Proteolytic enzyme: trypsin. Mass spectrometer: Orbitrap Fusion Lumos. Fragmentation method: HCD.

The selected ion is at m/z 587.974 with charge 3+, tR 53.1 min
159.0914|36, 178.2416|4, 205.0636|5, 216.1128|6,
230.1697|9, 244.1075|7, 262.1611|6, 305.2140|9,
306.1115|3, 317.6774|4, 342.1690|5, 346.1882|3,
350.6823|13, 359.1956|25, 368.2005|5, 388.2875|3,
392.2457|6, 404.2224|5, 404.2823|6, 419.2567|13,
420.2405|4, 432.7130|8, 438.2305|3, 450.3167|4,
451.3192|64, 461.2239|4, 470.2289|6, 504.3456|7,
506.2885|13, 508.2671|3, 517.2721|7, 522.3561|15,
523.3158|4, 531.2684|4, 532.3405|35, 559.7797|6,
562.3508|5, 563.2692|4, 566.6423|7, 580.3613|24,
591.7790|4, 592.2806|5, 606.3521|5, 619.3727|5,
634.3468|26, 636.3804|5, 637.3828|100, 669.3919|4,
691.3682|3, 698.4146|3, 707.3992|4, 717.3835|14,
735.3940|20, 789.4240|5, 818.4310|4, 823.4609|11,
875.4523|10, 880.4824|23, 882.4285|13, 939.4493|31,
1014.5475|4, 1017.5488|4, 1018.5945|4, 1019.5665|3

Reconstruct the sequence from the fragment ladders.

Precursor (3+) at m/z 587.974: neutral mass 1760.900 Da.

The y-ion series, read from the C-terminus, with a start of 19.018 (water plus a proton):
y1 451.3192: +432.3014 = K(+304.21)
y2 580.3613: +129.0421 = E
y3 637.3828: +57.0215 = G
y4 823.4609: +186.0781 = W
y5 880.4824: +57.0215 = G
From: last y ion; to: whole peptide (MH+); difference: 881.43 = an unresolved gap

We read the b series from the N-terminus, starting from a proton (1.007):
b1 392.2457: +391.2384 = S with the terminal +304.21
b2 506.2885: +114.0428 = N
b3 634.3468: +128.0583 = Q
b4 735.3940: +101.0472 = T
b5 882.4285: +147.0345 = M(+15.99)
b6 939.4493: +57.0208 = G

We match the spectrum to (tmtpro)-SNQTM(ox)GWGEK(tmtpro), calculated mass 1760.901 Da.

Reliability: 0.99
Annotated peaks: imm W 159.0914, int M(ox)G 205.0636, int GW-CO 216.1128, int GW 244.1075, whole tag 305.2140, int TM(ox)G 306.1115, b1 392.2457, y1 451.3192, b2 506.2885, y2-H2O 562.3508, precursor-CH4SO+++ 566.6423, y2 580.3613, a3 606.3521, y3-H2O 619.3727, b3 634.3468, y3 637.3828, a4 707.3992, b4-H2O 717.3835, b4 735.3940, b5-CH4SO 818.4310, y4 823.4609, b6-CH4SO 875.4523, y5 880.4824, b5 882.4285, b6 939.4493